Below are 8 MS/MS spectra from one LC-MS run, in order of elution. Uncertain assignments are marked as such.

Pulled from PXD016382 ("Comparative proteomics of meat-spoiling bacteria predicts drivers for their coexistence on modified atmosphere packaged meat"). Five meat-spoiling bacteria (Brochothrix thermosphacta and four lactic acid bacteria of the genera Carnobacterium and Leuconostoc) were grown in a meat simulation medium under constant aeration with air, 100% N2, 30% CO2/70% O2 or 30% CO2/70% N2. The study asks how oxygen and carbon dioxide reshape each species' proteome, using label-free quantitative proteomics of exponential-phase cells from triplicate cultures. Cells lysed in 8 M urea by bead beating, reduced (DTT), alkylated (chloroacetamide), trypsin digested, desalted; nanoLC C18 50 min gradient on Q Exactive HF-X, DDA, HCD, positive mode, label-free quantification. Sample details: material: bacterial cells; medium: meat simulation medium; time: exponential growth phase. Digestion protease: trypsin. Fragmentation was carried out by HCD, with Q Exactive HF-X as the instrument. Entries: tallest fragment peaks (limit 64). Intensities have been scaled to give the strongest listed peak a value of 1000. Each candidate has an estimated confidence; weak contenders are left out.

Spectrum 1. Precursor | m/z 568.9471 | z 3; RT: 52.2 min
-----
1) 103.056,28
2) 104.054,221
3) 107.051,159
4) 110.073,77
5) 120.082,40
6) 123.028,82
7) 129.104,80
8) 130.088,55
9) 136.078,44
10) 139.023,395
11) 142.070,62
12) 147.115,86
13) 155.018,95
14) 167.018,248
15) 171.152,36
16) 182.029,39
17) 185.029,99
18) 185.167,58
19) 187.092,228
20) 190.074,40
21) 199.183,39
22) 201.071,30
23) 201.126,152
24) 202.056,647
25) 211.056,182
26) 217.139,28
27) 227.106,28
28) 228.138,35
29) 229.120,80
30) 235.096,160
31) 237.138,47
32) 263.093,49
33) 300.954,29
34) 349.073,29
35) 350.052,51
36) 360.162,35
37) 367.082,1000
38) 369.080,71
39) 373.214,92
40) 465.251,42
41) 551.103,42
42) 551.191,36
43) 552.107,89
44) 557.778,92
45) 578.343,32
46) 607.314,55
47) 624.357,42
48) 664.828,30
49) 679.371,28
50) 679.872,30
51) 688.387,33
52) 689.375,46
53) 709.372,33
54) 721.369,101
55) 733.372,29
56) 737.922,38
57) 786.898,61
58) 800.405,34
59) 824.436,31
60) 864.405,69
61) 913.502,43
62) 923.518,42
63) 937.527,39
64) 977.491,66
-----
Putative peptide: MMLDVHLMVM[+15.9949]NPEK isolated at M+1 [0.85]; else MMLDVHLM[+15.9949]VMNPEK isolated at M+1 [0.10]
The doubt is over which residue is modified.
Monoisotopic mass: 1702.7915 Da
Explained intensity: 23%
Taxon: Leuconostoc gasicomitatum
Neutral mass: 1703.819 Da (M+1 peak)
Residues whose order the peaks leave open: V9-N11, P12-E13
Interpreted peaks (best match):
-----
1) 103.056,28 n/a
2) 104.054,221 M immonium
3) 107.051,159 n/a
4) 110.073,77 H immonium
5) 120.082,40 n/a
6) 123.028,82 n/a
7) 129.104,80 y1-H2O
8) 130.088,55 y1-NH3
9) 136.078,44 n/a
10) 139.023,395 n/a
11) 142.070,62 n/a
12) 147.115,86 y1
13) 155.018,95 n/a
14) 167.018,248 n/a
15) 171.152,36 n/a
16) 182.029,39 n/a
17) 185.029,99 n/a
18) 185.167,58 n/a
19) 187.092,228 n/a
20) 190.074,40 n/a
21) 199.183,39 n/a
22) 201.071,30 n/a
23) 201.126,152 n/a
24) 202.056,647 n/a
25) 211.056,182 n/a
26) 217.139,28 n/a
27) 227.106,28 n/a
28) 228.138,35 n/a
29) 229.120,80 n/a
30) 235.096,160 a2
31) 237.138,47 n/a
32) 263.093,49 b2
33) 300.954,29 n/a
34) 349.073,29 n/a
35) 350.052,51 n/a
36) 360.162,35 n/a
37) 367.082,1000 n/a
38) 369.080,71 n/a
39) 373.214,92 y3
40) 465.251,42 n/a
41) 551.103,42 n/a
42) 551.191,36 n/a
43) 552.107,89 n/a
44) 557.778,92 y9++
45) 578.343,32 n/a
46) 607.314,55 y10++
47) 624.357,42 n/a
48) 664.828,30 y11++
49) 679.371,28 n/a
50) 679.872,30 n/a
51) 688.387,33 n/a
52) 689.375,46 y12-CH4SO++
53) 709.372,33 n/a
54) 721.369,101 y12++
55) 733.372,29 y6
56) 737.922,38 n/a
57) 786.898,61 y13++
58) 800.405,34 y7-CH4SO
59) 824.436,31 n/a
60) 864.405,69 y7
61) 913.502,43 n/a
62) 923.518,42 n/a
63) 937.527,39 n/a
64) 977.491,66 y8
-----

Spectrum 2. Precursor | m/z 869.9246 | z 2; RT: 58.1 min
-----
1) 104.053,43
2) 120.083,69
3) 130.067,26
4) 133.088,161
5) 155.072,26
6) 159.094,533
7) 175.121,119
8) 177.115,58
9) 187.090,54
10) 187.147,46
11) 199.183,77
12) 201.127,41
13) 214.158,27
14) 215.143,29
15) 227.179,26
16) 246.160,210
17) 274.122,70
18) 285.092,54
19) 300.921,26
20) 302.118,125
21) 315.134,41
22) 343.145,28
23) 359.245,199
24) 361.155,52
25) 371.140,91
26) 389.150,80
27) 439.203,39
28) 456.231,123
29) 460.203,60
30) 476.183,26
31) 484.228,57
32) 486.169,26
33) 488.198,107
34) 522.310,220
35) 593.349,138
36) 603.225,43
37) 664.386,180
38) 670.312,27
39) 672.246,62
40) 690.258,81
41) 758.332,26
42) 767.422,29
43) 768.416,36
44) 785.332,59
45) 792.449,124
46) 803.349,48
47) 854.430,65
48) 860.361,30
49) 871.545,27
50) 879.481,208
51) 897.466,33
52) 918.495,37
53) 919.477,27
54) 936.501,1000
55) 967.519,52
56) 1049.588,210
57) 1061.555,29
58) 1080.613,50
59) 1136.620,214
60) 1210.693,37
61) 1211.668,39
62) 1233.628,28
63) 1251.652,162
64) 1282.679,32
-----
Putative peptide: D[-18.0106]GFWDSLGSQAAYIAR [0.85]
Monoisotopic mass: 1737.8111 Da
Explained intensity: 75%
Neutral mass: 1737.835 Da
Residues whose order the peaks leave open: D1-F3
Interpreted peaks:
-----
1) 104.053,43 n/a
2) 120.083,69 F immonium
3) 130.067,26 n/a
4) 133.088,161 n/a
5) 155.072,26 n/a
6) 159.094,533 W immonium
7) 175.121,119 y1
8) 177.115,58 n/a
9) 187.090,54 n/a
10) 187.147,46 n/a
11) 199.183,77 n/a
12) 201.127,41 int(SL)
13) 214.158,27 n/a
14) 215.143,29 n/a
15) 227.179,26 n/a
16) 246.160,210 y2
17) 274.122,70 a3
18) 285.092,54 n/a
19) 300.921,26 n/a
20) 302.118,125 b3
21) 315.134,41 n/a
22) 343.145,28 n/a
23) 359.245,199 y3
24) 361.155,52 n/a
25) 371.140,91 int(WDS-H2O)
26) 389.150,80 int(WDS)
27) 439.203,39 n/a
28) 456.231,123 n/a
29) 460.203,60 a4
30) 476.183,26 n/a
31) 484.228,57 n/a
32) 486.169,26 n/a
33) 488.198,107 b4
34) 522.310,220 y4
35) 593.349,138 y5
36) 603.225,43 b5
37) 664.386,180 y6
38) 670.312,27 n/a
39) 672.246,62 b6-H2O
40) 690.258,81 b6
41) 758.332,26 n/a
42) 767.422,29 n/a
43) 768.416,36 n/a
44) 785.332,59 b7-H2O
45) 792.449,124 y7
46) 803.349,48 b7
47) 854.430,65 n/a
48) 860.361,30 b8
49) 871.545,27 n/a
50) 879.481,208 y8
51) 897.466,33 n/a
52) 918.495,37 y9-H2O
53) 919.477,27 y9-NH3
54) 936.501,1000 y9
55) 967.519,52 n/a
56) 1049.588,210 y10
57) 1061.555,29 n/a
58) 1080.613,50 n/a
59) 1136.620,214 y11
60) 1210.693,37 n/a
61) 1211.668,39 n/a
62) 1233.628,28 y12-H2O
63) 1251.652,162 y12
64) 1282.679,32 n/a
-----

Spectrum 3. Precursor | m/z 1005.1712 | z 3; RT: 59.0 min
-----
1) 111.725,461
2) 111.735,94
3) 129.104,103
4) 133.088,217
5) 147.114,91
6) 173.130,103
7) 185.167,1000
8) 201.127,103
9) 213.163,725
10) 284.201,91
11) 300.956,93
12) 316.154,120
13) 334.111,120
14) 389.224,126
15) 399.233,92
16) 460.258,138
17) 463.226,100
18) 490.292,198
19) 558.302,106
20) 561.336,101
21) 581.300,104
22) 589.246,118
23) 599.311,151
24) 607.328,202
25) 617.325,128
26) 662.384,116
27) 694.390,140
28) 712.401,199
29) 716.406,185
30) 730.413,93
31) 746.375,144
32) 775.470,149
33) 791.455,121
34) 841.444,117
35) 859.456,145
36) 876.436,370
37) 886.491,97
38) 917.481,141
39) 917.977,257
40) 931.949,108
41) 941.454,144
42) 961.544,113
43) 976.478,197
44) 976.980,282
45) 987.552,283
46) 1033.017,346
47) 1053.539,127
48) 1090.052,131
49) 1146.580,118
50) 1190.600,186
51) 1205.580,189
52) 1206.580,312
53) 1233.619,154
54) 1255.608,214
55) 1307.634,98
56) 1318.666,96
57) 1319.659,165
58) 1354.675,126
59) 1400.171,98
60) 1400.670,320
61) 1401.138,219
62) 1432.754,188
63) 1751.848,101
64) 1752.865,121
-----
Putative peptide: LVADM[+15.9949]SSNILAEPYHVSDFDAIFAGGQK isolated at M+2 [0.99]
Monoisotopic mass: 3010.4382 Da
Explained intensity: 49%
Taxon: Leuconostoc gasicomitatum
Neutral mass: 3012.492 Da (M+2 peak)
Residues whose order the peaks leave open: L1-V2, N8-I9, A11-E12, P13-Y14, S17-D18, F19-D20, A21-I22, G25-Q27
Interpreted peaks:
-----
1) 111.725,461 n/a
2) 111.735,94 n/a
3) 129.104,103 y1-H2O
4) 133.088,217 n/a
5) 147.114,91 y1
6) 173.130,103 n/a
7) 185.167,1000 a2
8) 201.127,103 n/a
9) 213.163,725 b2
10) 284.201,91 b3
11) 300.956,93 n/a
12) 316.154,120 n/a
13) 334.111,120 int(ADM[+15.9949])
14) 389.224,126 y4
15) 399.233,92 b4
16) 460.258,138 y5
17) 463.226,100 n/a
18) 490.292,198 n/a
19) 558.302,106 n/a
20) 561.336,101 n/a
21) 581.300,104 n/a
22) 589.246,118 n/a
23) 599.311,151 n/a
24) 607.328,202 y6
25) 617.325,128 n/a
26) 662.384,116 n/a
27) 694.390,140 n/a
28) 712.401,199 n/a
29) 716.406,185 n/a
30) 730.413,93 n/a
31) 746.375,144 y14++
32) 775.470,149 n/a
33) 791.455,121 y8
34) 841.444,117 n/a
35) 859.456,145 n/a
36) 876.436,370 y16++
37) 886.491,97 n/a
38) 917.481,141 n/a
39) 917.977,257 n/a
40) 931.949,108 y17-H2O++
41) 941.454,144 n/a
42) 961.544,113 n/a
43) 976.478,197 y18++
44) 976.980,282 y18++ M+1
45) 987.552,283 n/a
46) 1033.017,346 y19++
47) 1053.539,127 y10
48) 1090.052,131 n/a
49) 1146.580,118 y21++
50) 1190.600,186 n/a
51) 1205.580,189 n/a
52) 1206.580,312 n/a
53) 1233.619,154 y23++
54) 1255.608,214 y12
55) 1307.634,98 n/a
56) 1318.666,96 n/a
57) 1319.659,165 n/a
58) 1354.675,126 y13
59) 1400.171,98 y26++
60) 1400.670,320 y26++ M+1
61) 1401.138,219 n/a
62) 1432.754,188 n/a
63) 1751.848,101 y16
64) 1752.865,121 y16 M+1
-----

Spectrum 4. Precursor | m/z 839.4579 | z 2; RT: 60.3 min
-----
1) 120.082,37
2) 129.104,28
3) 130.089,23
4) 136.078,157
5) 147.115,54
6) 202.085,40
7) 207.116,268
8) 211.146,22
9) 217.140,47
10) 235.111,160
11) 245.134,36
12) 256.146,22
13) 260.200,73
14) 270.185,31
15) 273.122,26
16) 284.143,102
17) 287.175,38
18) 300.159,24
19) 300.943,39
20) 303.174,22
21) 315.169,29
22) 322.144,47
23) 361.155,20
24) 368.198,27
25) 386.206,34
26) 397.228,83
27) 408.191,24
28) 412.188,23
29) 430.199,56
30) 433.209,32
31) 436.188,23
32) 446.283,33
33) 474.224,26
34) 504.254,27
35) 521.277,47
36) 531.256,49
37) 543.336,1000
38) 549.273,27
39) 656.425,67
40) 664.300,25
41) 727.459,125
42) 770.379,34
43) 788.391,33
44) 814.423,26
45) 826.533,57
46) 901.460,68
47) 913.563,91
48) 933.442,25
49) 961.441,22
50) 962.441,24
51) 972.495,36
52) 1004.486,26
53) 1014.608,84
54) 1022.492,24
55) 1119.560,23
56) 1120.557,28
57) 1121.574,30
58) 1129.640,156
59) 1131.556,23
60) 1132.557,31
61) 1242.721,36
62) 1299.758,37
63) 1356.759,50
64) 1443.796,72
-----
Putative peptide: AYSGGLDTSVAIPWLK [0.99]
Monoisotopic mass: 1676.8774 Da
Explained intensity: 77%
Neutral mass: 1676.901 Da
Residues whose order the peaks leave open: A1-Y2
Interpreted peaks:
-----
1) 120.082,37 n/a
2) 129.104,28 y1-H2O
3) 130.089,23 y1-NH3
4) 136.078,157 Y immonium
5) 147.115,54 y1
6) 202.085,40 int(SGG)
7) 207.116,268 a2
8) 211.146,22 int(IP)
9) 217.140,47 n/a
10) 235.111,160 b2
11) 245.134,36 n/a
12) 256.146,22 int(PW-CO)
13) 260.200,73 y2
14) 270.185,31 n/a
15) 273.122,26 n/a
16) 284.143,102 int(PW)
17) 287.175,38 n/a
18) 300.159,24 n/a
19) 300.943,39 n/a
20) 303.174,22 n/a
21) 315.169,29 int(SGGL)
22) 322.144,47 b3
23) 361.155,20 b4-H2O
24) 368.198,27 n/a
25) 386.206,34 n/a
26) 397.228,83 int(IPW)
27) 408.191,24 a5
28) 412.188,23 n/a
29) 430.199,56 n/a
30) 433.209,32 n/a
31) 436.188,23 b5
32) 446.283,33 y3
33) 474.224,26 n/a
34) 504.254,27 n/a
35) 521.277,47 a6
36) 531.256,49 n/a
37) 543.336,1000 y4
38) 549.273,27 b6
39) 656.425,67 y5
40) 664.300,25 b7
41) 727.459,125 y6
42) 770.379,34 n/a
43) 788.391,33 n/a
44) 814.423,26 n/a
45) 826.533,57 y7
46) 901.460,68 n/a
47) 913.563,91 y8
48) 933.442,25 b10-H2O
49) 961.441,22 n/a
50) 962.441,24 n/a
51) 972.495,36 n/a
52) 1004.486,26 b11-H2O
53) 1014.608,84 y9
54) 1022.492,24 b11
55) 1119.560,23 n/a
56) 1120.557,28 n/a
57) 1121.574,30 n/a
58) 1129.640,156 y10
59) 1131.556,23 n/a
60) 1132.557,31 n/a
61) 1242.721,36 y11
62) 1299.758,37 y12
63) 1356.759,50 y13
64) 1443.796,72 y14
-----

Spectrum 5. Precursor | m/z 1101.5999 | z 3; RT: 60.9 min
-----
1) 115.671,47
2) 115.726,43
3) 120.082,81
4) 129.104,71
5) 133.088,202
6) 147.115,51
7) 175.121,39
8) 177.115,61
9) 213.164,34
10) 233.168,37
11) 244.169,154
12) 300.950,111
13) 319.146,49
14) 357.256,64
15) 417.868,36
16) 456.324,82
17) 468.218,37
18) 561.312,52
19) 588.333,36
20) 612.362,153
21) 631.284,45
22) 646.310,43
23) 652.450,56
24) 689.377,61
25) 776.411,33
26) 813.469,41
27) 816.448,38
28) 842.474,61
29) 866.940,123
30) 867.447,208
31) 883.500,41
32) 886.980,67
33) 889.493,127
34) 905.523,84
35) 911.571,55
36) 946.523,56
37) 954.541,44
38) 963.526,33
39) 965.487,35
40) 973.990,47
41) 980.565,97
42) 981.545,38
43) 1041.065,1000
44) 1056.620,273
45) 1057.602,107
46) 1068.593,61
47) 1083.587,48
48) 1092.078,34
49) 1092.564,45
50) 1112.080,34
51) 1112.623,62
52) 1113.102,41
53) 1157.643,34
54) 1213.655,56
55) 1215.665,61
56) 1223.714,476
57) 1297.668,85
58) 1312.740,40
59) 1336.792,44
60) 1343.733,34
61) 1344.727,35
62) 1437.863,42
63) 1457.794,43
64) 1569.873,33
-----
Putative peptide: KGDIFQSLGPLM[+15.9949]SDNLMTLPSQGTTPVVLPK isolated at M+2 [0.80]; else KGDIFQSLGPLMSDNLM[+15.9949]TLPSQGTTPVVLPK isolated at M+2 [0.05]
The doubt is over which residue is modified.
Taxon: Leuconostoc gasicomitatum
Neutral mass: 3301.778 Da (M+2 peak)
Interpreted peaks (best match):
-----
1) 115.671,47 n/a
2) 115.726,43 n/a
3) 120.082,81 F immonium
4) 129.104,71 y1-H2O
5) 133.088,202 n/a
6) 147.115,51 y1
7) 175.121,39 n/a
8) 177.115,61 n/a
9) 213.164,34 n/a
10) 233.168,37 n/a
11) 244.169,154 y2
12) 300.950,111 n/a
13) 319.146,49 n/a
14) 357.256,64 y3
15) 417.868,36 n/a
16) 456.324,82 y4
17) 468.218,37 n/a
18) 561.312,52 b5
19) 588.333,36 n/a
20) 612.362,153 y12++
21) 631.284,45 n/a
22) 646.310,43 n/a
23) 652.450,56 y6
24) 689.377,61 b6
25) 776.411,33 b7
26) 813.469,41 n/a
27) 816.448,38 n/a
28) 842.474,61 n/a
29) 866.940,123 b16++
30) 867.447,208 b16++ M+1
31) 883.500,41 n/a
32) 886.980,67 n/a
33) 889.493,127 b8
34) 905.523,84 n/a
35) 911.571,55 y9
36) 946.523,56 b9
37) 954.541,44 n/a
38) 963.526,33 n/a
39) 965.487,35 n/a
40) 973.990,47 b18-H2O++
41) 980.565,97 n/a
42) 981.545,38 n/a
43) 1041.065,1000 n/a
44) 1056.620,273 n/a
45) 1057.602,107 n/a
46) 1068.593,61 n/a
47) 1083.587,48 n/a
48) 1092.078,34 n/a
49) 1092.564,45 n/a
50) 1112.080,34 n/a
51) 1112.623,62 n/a
52) 1113.102,41 n/a
53) 1157.643,34 n/a
54) 1213.655,56 n/a
55) 1215.665,61 n/a
56) 1223.714,476 y12
57) 1297.668,85 n/a
58) 1312.740,40 n/a
59) 1336.792,44 y13
60) 1343.733,34 n/a
61) 1344.727,35 n/a
62) 1437.863,42 y14
63) 1457.794,43 n/a
64) 1569.873,33 n/a
-----

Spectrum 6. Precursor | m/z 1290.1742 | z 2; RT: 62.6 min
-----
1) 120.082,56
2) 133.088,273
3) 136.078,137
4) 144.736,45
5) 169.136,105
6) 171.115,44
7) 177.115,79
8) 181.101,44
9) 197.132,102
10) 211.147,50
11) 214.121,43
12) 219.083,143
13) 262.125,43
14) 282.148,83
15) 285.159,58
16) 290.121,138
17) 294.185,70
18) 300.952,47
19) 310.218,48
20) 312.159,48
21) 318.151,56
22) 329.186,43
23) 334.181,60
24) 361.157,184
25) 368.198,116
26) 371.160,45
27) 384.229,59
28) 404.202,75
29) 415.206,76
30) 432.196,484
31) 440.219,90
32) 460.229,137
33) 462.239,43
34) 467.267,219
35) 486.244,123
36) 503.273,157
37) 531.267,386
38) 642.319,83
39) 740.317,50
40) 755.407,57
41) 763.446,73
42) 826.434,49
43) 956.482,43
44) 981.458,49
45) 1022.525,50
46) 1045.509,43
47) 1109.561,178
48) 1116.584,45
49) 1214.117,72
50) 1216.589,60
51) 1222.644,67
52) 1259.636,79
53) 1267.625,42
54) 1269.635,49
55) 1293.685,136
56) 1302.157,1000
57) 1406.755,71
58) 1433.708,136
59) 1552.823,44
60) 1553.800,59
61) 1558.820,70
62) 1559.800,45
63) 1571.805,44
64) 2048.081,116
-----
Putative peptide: M[+15.9949]AAAAVPASDTAVIAISSGDGVAELFK isolated at M+1 [0.90]
Monoisotopic mass: 2577.2996 Da
Explained intensity: 42%
Neutral mass: 2578.334 Da (M+1 peak)
Residues whose order the peaks leave open: M1-A2, P7-I14, S18-D20, G21-L25, F26-K27
Interpreted peaks:
-----
1) 120.082,56 F immonium
2) 133.088,273 n/a
3) 136.078,137 n/a
4) 144.736,45 n/a
5) 169.136,105 n/a
6) 171.115,44 n/a
7) 177.115,79 n/a
8) 181.101,44 n/a
9) 197.132,102 n/a
10) 211.147,50 n/a
11) 214.121,43 int(AAA)
12) 219.083,143 b2
13) 262.125,43 a3
14) 282.148,83 n/a
15) 285.159,58 int(AAAA)
16) 290.121,138 b3
17) 294.185,70 y2
18) 300.952,47 n/a
19) 310.218,48 n/a
20) 312.159,48 n/a
21) 318.151,56 n/a
22) 329.186,43 n/a
23) 334.181,60 n/a
24) 361.157,184 b4
25) 368.198,116 b5-CH4SO
26) 371.160,45 int(PASD)
27) 384.229,59 n/a
28) 404.202,75 a5
29) 415.206,76 n/a
30) 432.196,484 b5
31) 440.219,90 n/a
32) 460.229,137 n/a
33) 462.239,43 n/a
34) 467.267,219 b6-CH4SO
35) 486.244,123 n/a
36) 503.273,157 a6
37) 531.267,386 b6
38) 642.319,83 n/a
39) 740.317,50 n/a
40) 755.407,57 n/a
41) 763.446,73 y7
42) 826.434,49 n/a
43) 956.482,43 n/a
44) 981.458,49 n/a
45) 1022.525,50 y10
46) 1045.509,43 n/a
47) 1109.561,178 y11
48) 1116.584,45 n/a
49) 1214.117,72 n/a
50) 1216.589,60 n/a
51) 1222.644,67 y12
52) 1259.636,79 n/a
53) 1267.625,42 n/a
54) 1269.635,49 n/a
55) 1293.685,136 y13
56) 1302.157,1000 n/a
57) 1406.755,71 n/a
58) 1433.708,136 n/a
59) 1552.823,44 n/a
60) 1553.800,59 n/a
61) 1558.820,70 n/a
62) 1559.800,45 n/a
63) 1571.805,44 n/a
64) 2048.081,116 y21
-----

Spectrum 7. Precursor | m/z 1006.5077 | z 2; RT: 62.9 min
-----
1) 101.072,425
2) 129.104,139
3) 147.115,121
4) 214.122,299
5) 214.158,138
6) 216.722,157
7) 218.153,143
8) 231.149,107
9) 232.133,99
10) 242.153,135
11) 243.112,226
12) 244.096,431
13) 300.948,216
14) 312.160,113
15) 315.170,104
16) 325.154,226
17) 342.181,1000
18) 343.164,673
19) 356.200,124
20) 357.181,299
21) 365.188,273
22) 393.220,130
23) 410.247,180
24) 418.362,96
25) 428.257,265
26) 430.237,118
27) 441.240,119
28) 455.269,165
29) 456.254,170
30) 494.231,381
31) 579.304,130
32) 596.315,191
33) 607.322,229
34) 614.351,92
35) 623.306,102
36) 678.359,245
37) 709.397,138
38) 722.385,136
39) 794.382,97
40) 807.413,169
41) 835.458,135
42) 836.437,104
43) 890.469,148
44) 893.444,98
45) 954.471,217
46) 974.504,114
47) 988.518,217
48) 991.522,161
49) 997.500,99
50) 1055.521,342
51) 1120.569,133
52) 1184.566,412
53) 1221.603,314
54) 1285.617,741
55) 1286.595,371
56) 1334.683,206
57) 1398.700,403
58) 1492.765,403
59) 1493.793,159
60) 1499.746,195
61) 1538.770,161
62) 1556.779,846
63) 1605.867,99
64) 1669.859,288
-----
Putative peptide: VN[+0.9840]QIGTLTETFEAIEM[+15.9949]AK [0.55]; else VNQ[+0.9840]IGTLTETFEAIEM[+15.9949]AK [0.40]
The doubt is over which residue is modified.
Neutral mass: 2011.001 Da
Interpreted peaks (best match):
-----
1) 101.072,425 Q immonium
2) 129.104,139 y1-H2O
3) 147.115,121 y1
4) 214.122,299 n/a
5) 214.158,138 int(QI-CO)
6) 216.722,157 n/a
7) 218.153,143 y2
8) 231.149,107 n/a
9) 232.133,99 n/a
10) 242.153,135 int(QI)
11) 243.112,226 n/a
12) 244.096,431 int(N[+0.9840]Q)
13) 300.948,216 n/a
14) 312.160,113 n/a
15) 315.170,104 a3
16) 325.154,226 b3-H2O
17) 342.181,1000 n/a
18) 343.164,673 b3
19) 356.200,124 n/a
20) 357.181,299 int(N[+0.9840]QI)
21) 365.188,273 y3
22) 393.220,130 n/a
23) 410.247,180 n/a
24) 418.362,96 n/a
25) 428.257,265 a4
26) 430.237,118 y4-CH4SO
27) 441.240,119 n/a
28) 455.269,165 n/a
29) 456.254,170 b4
30) 494.231,381 y4
31) 579.304,130 n/a
32) 596.315,191 b6-H2O
33) 607.322,229 y5
34) 614.351,92 n/a
35) 623.306,102 n/a
36) 678.359,245 y6
37) 709.397,138 b7-H2O
38) 722.385,136 n/a
39) 794.382,97 n/a
40) 807.413,169 n/a
41) 835.458,135 n/a
42) 836.437,104 n/a
43) 890.469,148 y8-CH4SO
44) 893.444,98 n/a
45) 954.471,217 y8
46) 974.504,114 n/a
47) 988.518,217 n/a
48) 991.522,161 y9-CH4SO
49) 997.500,99 parent-H2O++
50) 1055.521,342 y9
51) 1120.569,133 y10-CH4SO
52) 1184.566,412 y10
53) 1221.603,314 n/a
54) 1285.617,741 y11
55) 1286.595,371 n/a
56) 1334.683,206 n/a
57) 1398.700,403 y12
58) 1492.765,403 y14-CH4SO
59) 1493.793,159 n/a
60) 1499.746,195 y13
61) 1538.770,161 y14-H2O
62) 1556.779,846 y14
63) 1605.867,99 y15-CH4SO
64) 1669.859,288 y15
-----

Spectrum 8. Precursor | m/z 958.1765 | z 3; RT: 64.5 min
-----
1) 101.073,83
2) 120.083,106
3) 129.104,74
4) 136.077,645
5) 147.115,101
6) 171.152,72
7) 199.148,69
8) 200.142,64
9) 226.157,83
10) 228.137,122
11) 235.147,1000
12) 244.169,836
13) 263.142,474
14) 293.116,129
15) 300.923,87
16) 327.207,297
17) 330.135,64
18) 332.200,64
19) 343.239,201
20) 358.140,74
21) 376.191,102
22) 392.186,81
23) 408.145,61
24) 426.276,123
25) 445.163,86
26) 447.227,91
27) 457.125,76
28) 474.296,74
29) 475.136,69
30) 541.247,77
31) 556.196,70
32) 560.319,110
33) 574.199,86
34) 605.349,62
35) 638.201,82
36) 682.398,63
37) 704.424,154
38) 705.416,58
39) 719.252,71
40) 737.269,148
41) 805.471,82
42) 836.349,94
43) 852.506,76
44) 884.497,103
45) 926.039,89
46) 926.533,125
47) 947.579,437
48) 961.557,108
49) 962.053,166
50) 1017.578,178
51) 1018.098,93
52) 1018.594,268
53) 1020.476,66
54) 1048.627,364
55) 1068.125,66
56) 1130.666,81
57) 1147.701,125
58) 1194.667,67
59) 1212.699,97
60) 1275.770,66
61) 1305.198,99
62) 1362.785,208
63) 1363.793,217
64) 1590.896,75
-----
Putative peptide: VYEDDDVLAFLDISQVTPGHTLVVPK isolated at M+2 [0.90]; else VYEDDDVLAFLDISQ[+0.9840]VTPGHTLVVPK isolated at M+1 [0.05]
Deamidation and a 13C precursor both add about 1 Da.
Monoisotopic mass: 2869.4749 Da
Explained intensity: 79%
Neutral mass: 2871.508 Da (M+2 peak)
Residues whose order the peaks leave open: V1-Y2, D12-I13, P18-V23
Interpreted peaks (best match):
-----
1) 101.073,83 Q immonium
2) 120.083,106 F immonium
3) 129.104,74 y1-H2O
4) 136.077,645 Y immonium
5) 147.115,101 y1
6) 171.152,72 int(VV-CO)
7) 199.148,69 int(VV)
8) 200.142,64 int(QV-CO)
9) 226.157,83 y2-H2O
10) 228.137,122 int(QV)
11) 235.147,1000 a2
12) 244.169,836 y2
13) 263.142,474 b2
14) 293.116,129 int(YE)
15) 300.923,87 n/a
16) 327.207,297 n/a
17) 330.135,64 int(DDV)
18) 332.200,64 int(LAF)
19) 343.239,201 y3
20) 358.140,74 n/a
21) 376.191,102 int(FLD)
22) 392.186,81 b3
23) 408.145,61 int(YED)
24) 426.276,123 n/a
25) 445.163,86 int(DDDV)
26) 447.227,91 int(AFLD)
27) 457.125,76 n/a
28) 474.296,74 y9++
29) 475.136,69 int(EDDD)
30) 541.247,77 n/a
31) 556.196,70 n/a
32) 560.319,110 n/a
33) 574.199,86 n/a
34) 605.349,62 int(PGHTLV)
35) 638.201,82 n/a
36) 682.398,63 n/a
37) 704.424,154 n/a
38) 705.416,58 n/a
39) 719.252,71 b6-H2O
40) 737.269,148 b6
41) 805.471,82 n/a
42) 836.349,94 b7
43) 852.506,76 y16++
44) 884.497,103 n/a
45) 926.039,89 y17++
46) 926.533,125 y17++ M+1
47) 947.579,437 y9
48) 961.557,108 y18++
49) 962.053,166 y18++ M+1
50) 1017.578,178 n/a
51) 1018.098,93 y19++
52) 1018.594,268 y19++ M+1
53) 1020.476,66 b9
54) 1048.627,364 y10
55) 1068.125,66 n/a
56) 1130.666,81 y11-NH3
57) 1147.701,125 y11
58) 1194.667,67 n/a
59) 1212.699,97 n/a
60) 1275.770,66 y12
61) 1305.198,99 n/a
62) 1362.785,208 y13
63) 1363.793,217 y13 M+1
64) 1590.896,75 y15
-----